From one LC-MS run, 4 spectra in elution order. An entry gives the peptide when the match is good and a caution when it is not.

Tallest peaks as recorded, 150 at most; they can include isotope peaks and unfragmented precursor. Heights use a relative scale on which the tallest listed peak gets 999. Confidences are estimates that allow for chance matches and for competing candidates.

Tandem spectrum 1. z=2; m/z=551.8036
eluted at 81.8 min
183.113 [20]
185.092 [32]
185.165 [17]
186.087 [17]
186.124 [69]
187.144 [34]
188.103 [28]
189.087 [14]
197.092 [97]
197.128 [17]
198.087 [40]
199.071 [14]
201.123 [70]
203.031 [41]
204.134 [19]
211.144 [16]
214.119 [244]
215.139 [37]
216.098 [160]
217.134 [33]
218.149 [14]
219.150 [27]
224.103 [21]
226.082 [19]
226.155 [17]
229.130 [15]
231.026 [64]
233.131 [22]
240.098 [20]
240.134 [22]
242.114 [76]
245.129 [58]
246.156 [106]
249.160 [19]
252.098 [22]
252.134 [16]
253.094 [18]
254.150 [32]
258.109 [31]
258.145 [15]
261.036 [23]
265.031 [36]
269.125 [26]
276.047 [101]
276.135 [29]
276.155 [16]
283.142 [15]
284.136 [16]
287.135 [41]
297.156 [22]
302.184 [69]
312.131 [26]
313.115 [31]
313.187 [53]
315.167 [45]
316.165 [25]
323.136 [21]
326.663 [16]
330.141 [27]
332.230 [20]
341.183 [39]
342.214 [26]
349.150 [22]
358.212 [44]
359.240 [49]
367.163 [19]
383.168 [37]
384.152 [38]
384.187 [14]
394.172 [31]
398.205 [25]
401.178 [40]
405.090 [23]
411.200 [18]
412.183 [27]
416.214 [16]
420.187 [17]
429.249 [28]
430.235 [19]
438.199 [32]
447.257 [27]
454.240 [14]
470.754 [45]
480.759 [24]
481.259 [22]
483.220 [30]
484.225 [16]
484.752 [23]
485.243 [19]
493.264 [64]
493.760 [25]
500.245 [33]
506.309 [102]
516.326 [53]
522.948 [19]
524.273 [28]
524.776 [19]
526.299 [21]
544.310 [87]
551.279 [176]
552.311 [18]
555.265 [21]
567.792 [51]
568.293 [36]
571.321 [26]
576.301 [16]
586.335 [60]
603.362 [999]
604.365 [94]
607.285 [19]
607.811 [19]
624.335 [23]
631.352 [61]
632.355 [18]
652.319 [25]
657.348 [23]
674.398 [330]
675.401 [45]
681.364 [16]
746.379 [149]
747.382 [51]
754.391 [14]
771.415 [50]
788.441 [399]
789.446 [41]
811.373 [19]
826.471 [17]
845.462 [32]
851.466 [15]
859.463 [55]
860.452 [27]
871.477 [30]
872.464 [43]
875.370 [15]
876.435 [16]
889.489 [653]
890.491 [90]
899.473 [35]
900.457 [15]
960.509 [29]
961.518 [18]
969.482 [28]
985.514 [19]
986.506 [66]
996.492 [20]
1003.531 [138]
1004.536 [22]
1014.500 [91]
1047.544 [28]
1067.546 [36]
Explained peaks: y2 +AR at 246.16, y3 +I at 359.24, y4 +F at 506.31, y5 +P at 603.36, y5(2+) at 302.18, y6 +A at 674.40, y7 +N at 788.44, y8 +T at 889.49, y9 +N at 1003.53, b2 +VN at 214.12, b3 +T at 315.17, b5 +NA at 500.25, y2-NH3 at 229.13, y3-NH3 at 342.21, y5-NH3 at 586.34, y7-NH3 at 771.42, y8-H2O at 871.48, y8-NH3 at 872.46, y9-H2O at 985.51, y9-NH3 at 986.51, y9-H2O(2+) at 493.26, y9-NH3(2+) at 493.76, b2-NH3 at 197.09, b3-H2O at 297.16, b4-H2O at 411.20, b4-NH3 at 412.18, b5-NH3 at 483.22, a2 at 186.12, internal NA at 186.09, internal NT-CO at 188.10, internal NT-H2O at 198.09, internal NT at 216.10, internal PF-CO at 217.13, internal PF at 245.13, internal TNA-H2O at 269.13, internal NAP at 283.14, internal TNA at 287.14, internal NTN-H2O at 312.13, internal APF at 316.17, internal NTN at 330.14, internal PFI at 358.21, internal TNAP at 384.19, internal NTNA at 401.18, internal APFI at 429.25, b5-NH3 M+1 at 484.23, y5 M+1 at 604.37, y6 M+1 at 675.40, y7 M+1 at 789.45, y8 M+1 at 890.49, y9 M+1 at 1004.54
Suggested sequence: VNTNAPFIAR [99%]
Modifications: none | Theoretical neutral mass: 1101.5931 Da

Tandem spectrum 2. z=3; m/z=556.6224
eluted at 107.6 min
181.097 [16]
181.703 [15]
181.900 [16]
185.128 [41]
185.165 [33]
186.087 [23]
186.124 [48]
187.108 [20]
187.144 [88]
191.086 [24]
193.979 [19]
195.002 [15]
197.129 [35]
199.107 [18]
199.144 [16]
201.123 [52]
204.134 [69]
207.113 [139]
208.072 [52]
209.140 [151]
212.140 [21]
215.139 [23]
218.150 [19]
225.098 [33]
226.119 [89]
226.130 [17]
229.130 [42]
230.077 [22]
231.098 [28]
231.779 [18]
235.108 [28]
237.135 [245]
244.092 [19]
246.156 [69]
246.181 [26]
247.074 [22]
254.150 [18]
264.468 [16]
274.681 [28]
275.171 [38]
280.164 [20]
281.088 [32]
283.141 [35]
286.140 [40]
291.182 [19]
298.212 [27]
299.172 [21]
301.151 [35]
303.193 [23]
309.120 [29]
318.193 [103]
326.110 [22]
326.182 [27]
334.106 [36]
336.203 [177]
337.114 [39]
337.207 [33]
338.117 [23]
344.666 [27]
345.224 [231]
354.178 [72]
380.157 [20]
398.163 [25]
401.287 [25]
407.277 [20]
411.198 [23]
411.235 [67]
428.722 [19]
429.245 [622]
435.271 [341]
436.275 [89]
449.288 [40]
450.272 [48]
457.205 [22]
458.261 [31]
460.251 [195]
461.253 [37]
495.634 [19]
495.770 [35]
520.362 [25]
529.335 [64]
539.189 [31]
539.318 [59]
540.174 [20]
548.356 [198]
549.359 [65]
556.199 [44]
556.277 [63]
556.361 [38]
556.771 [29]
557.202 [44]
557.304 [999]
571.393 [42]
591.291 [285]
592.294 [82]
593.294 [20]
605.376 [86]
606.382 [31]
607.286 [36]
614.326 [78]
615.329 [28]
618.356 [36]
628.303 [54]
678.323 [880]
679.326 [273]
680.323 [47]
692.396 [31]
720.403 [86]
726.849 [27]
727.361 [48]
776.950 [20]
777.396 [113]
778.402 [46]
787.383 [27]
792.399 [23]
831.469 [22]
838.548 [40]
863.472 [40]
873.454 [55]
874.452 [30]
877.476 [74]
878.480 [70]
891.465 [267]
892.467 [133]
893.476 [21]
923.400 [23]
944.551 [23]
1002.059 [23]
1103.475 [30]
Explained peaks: y2 +AR at 246.16, y3 +V at 345.22, y4 +D at 460.25, y5 +M at 591.29, y6 +S at 678.32, y7 +V at 777.40, b2 +HV at 237.14, b3 +V at 336.20, b4 +V at 435.27, b5 +I at 548.36, b5(2+) at 274.68, b6 +G at 605.38, b6(2+) at 303.19, b7 +D at 720.40, b9 +GN at 891.47, b10(2+) +V at 495.77, y2-NH3 at 229.13, y11-NH3 at 1103.48, b3-H2O at 318.19, b9-H2O at 873.45, a2 at 209.14, a4 at 407.28, a5 at 520.36, a9 at 863.47, internal VS at 187.11, internal VV at 199.14, internal GDG at 230.08, internal MD at 247.07, internal NVS-H2O at 283.14, internal IGD at 286.14, internal VVV at 298.21, internal NVS at 301.15, internal SMD at 334.11, b3 M+1 at 337.21, b4 M+1 at 436.28, y4 M+1 at 461.25, b5 M+1 at 549.36, y5 M+1 at 592.29, y5 M+2 at 593.29, b6 M+1 at 606.38, y6 M+1 at 679.33, y6 M+2 at 680.32, y7 M+1 at 778.40, b9-H2O M+1 at 874.45, b9 M+1 at 892.47, b9 M+2 at 893.48
Suggested sequence: HVVVIGDGNVSMDVAR [95%]; else HVVVIGDGNVAM(ox)DVAR [5%]
Modifications: none | Theoretical neutral mass: 1666.8461 Da

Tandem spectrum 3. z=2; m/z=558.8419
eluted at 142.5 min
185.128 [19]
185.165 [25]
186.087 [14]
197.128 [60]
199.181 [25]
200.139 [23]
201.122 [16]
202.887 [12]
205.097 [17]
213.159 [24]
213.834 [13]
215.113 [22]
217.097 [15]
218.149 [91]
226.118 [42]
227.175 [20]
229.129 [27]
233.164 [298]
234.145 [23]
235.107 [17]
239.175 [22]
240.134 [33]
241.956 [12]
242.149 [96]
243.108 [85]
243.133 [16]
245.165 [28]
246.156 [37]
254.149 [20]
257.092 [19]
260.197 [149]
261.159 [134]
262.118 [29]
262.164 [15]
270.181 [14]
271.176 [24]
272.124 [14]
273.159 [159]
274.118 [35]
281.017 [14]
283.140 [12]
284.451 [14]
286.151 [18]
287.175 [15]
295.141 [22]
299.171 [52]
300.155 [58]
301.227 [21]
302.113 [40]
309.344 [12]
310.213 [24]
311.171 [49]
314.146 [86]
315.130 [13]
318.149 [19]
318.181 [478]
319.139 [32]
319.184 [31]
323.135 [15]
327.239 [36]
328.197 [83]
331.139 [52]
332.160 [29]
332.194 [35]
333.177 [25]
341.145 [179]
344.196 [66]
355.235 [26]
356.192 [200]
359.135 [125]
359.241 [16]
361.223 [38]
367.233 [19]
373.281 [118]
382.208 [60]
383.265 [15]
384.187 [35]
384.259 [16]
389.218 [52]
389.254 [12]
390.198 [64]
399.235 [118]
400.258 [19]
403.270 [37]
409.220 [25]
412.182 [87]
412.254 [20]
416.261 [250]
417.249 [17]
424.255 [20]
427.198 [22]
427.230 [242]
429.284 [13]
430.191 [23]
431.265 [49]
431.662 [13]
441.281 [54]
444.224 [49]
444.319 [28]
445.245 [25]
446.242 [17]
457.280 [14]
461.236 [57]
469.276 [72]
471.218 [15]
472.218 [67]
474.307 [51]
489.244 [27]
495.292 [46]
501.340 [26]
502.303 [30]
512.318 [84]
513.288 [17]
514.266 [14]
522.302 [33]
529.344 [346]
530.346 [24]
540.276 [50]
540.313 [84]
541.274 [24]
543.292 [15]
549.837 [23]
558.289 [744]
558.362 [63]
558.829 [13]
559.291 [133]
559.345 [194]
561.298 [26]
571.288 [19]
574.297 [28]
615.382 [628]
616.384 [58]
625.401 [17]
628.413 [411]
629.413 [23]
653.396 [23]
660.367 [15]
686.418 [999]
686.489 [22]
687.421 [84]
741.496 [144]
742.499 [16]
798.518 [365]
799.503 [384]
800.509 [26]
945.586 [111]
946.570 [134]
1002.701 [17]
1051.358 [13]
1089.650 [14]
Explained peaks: y2 +IK at 260.20, y3 +L at 373.28, y4 +A at 444.32, y5 +G at 501.34, y7 +GG at 615.38, y8 +A at 686.42, y9 +L at 799.50, y9(2+) at 400.26, y10 +F at 946.57, b3 +GLF at 318.18, b4 +L at 431.27, b5 +A at 502.30, a4 at 403.27, a5 at 474.31, prec-H2O(2+) at 549.84, internal AGG at 186.09, internal LAG at 242.15, internal AGGG at 243.11, internal LAGG at 299.17, internal FLA at 332.19, internal GALI at 355.24, internal FLAG at 389.22, b3 M+1 at 319.18, y7 M+1 at 616.38, y8 M+1 at 687.42, y9 M+1 at 800.51
Suggested sequence: GLFLAGGGALIK [99%]
Modifications: none | Theoretical neutral mass: 1115.6703 Da
Likely co-fragmented peptide: GNFGLVLGIAR (2+), giving y2 at 246.16, b3 at 319.14, y3 at 359.24, y4 at 416.26, b5 at 489.24, y5 at 529.34, y6 at 628.41, y7 at 741.50, y8 at 798.52, y9 at 945.59

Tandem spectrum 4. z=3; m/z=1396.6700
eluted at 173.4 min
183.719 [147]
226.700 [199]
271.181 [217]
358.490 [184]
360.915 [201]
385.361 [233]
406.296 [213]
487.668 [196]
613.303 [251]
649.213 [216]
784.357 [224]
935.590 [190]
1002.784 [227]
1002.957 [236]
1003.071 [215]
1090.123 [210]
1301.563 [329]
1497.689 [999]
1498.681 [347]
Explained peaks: y5 at 613.30, y12 at 1301.56, y14 +PV at 1497.69, y14 M+1 at 1498.68
Suggested sequence: YKEVDLTVSM(ox)PVGPVTFAVTDYYVPVEGGETNTFDFGK [60%]

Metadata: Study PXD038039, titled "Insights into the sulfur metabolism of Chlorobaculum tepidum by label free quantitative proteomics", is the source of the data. The sample was sourced from Chlorobaculum tepidum TLS. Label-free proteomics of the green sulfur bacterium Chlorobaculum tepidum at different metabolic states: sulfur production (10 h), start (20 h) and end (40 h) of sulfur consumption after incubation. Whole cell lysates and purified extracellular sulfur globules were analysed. The protease here was trypsin. Note that fragmentation was by HCD.